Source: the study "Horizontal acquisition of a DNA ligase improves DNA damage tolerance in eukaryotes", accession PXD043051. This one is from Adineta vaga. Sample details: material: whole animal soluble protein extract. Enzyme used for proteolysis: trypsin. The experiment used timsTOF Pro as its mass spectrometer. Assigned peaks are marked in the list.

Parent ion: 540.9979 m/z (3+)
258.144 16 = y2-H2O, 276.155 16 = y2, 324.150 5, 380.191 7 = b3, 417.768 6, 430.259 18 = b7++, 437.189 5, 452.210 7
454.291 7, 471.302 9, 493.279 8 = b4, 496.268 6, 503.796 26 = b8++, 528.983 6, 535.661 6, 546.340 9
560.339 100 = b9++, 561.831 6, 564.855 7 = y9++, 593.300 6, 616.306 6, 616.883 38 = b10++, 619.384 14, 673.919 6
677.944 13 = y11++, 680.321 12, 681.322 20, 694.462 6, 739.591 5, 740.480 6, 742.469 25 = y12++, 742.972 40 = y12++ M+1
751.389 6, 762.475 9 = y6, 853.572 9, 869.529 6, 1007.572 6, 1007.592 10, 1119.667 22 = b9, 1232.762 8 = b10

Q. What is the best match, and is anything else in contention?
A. HELIRPLFLILEK
Certainty: 0.99

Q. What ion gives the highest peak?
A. The annotation at m/z 560.339 is b9++, which stands for the first 9 residues (HELIRPLFL), charge 2+.